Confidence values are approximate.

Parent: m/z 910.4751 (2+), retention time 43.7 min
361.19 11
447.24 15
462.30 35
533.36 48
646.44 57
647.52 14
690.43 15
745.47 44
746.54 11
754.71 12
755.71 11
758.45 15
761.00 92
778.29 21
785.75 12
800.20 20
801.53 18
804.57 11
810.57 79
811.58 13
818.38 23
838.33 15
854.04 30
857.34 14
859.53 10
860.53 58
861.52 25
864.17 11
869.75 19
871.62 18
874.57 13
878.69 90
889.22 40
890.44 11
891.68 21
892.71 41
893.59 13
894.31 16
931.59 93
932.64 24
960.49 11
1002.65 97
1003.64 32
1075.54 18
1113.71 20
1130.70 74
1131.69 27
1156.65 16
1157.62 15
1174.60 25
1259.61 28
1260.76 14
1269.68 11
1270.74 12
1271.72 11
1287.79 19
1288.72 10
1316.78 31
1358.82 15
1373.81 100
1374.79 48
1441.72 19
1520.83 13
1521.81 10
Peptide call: ISVM(+15.99)GGEQAAN(+0.98)VLATITK
How sure: confident
Chemical formula: C77H134N20O28S
Monoisotopic mass: 1818.9397 Da
Mass error: -2.2 ppm
Bond coverage: 14 of 17
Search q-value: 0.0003
From protein: Methylcrotonoyl-CoA carboxylase beta chain, mitochondrial (MCCC2, Q9HCC0)
Location: 470-487
Peaks accounted for: 361.19 -> y3, 447.24 -> b4, 462.30 -> y4, 533.36 -> y5, 646.44 -> y6, 647.52 -> y6 iso1, 690.43 -> b7, 745.47 -> y7, 746.54 -> y7 iso1, 761.00 -> y15++, 810.57 -> y16++, 818.38 -> b8, 854.04 -> y17++, 860.53 -> y8, 861.52 -> y8 iso1, 931.59 -> y9, 932.64 -> y9 iso1, 960.49 -> b10, 1002.65 -> y10, 1003.64 -> y10 iso1, 1075.54 -> b11, 1130.70 -> y11, 1131.69 -> y11 iso1, 1156.65 -> b12-H2O, 1174.60 -> b12, 1259.61 -> y12 or a13, 1269.68 -> b13-H2O, 1287.79 -> b13, 1288.72 -> b13 iso1, 1316.78 -> y13, 1358.82 -> b14, 1373.81 -> y14, 1374.79 -> y14 iso1, 1441.72 -> b15-H2O, 1520.83 -> y15, 1521.81 -> y15 iso1

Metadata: The sample analysed here came from Homo sapiens. Recorded for this sample: strain: HEK293T; material: cells; treatment: bait: MALAT1-targeting guide RNA; method: CARPID proximity labelling, LC-MS/MS. Digestion protease: trypsin. Expect fragment mass errors of up to 0.5 m/z.